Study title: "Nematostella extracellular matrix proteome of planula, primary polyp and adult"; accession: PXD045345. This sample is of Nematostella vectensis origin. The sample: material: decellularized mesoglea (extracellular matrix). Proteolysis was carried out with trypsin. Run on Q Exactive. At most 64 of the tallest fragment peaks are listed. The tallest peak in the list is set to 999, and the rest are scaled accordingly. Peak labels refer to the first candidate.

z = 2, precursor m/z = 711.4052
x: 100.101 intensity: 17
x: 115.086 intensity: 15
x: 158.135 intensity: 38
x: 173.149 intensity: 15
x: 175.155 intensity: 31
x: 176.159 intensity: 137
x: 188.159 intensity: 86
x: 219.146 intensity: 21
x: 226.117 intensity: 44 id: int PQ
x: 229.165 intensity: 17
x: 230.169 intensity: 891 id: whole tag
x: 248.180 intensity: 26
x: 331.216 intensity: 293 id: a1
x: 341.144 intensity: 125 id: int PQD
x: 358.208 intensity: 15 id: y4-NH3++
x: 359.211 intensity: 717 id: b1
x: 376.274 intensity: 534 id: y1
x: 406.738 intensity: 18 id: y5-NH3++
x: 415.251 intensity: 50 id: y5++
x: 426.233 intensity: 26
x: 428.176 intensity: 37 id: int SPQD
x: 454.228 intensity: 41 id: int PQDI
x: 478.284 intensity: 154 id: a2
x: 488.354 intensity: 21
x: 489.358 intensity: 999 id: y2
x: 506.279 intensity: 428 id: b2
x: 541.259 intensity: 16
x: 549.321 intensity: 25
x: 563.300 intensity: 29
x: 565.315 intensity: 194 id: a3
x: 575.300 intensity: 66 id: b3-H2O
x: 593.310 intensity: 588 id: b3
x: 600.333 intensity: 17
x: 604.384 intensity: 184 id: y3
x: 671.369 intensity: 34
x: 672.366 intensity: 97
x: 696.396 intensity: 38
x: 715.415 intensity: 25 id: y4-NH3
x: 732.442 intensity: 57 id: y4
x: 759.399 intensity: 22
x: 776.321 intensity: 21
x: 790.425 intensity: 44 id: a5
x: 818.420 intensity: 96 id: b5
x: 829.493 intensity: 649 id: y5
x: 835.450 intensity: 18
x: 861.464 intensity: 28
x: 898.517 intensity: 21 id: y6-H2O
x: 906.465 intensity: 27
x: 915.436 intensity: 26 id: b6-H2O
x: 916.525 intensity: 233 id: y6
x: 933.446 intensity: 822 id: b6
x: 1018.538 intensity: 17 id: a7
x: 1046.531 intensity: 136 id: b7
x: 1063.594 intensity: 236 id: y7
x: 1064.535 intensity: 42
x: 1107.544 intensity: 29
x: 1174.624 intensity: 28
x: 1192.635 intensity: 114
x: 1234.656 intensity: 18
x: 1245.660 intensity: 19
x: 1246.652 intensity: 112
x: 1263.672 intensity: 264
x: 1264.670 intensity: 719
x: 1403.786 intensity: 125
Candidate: (tmt)-EFSPQDIK(tmt)
Confidence in the match: 99%
Mods: a TMT 6/10/11-plex tag on the N-terminus and a TMT 6/10/11-plex tag on K8; Share of listed intensity explained: 77%; Order not shown by the fragments: none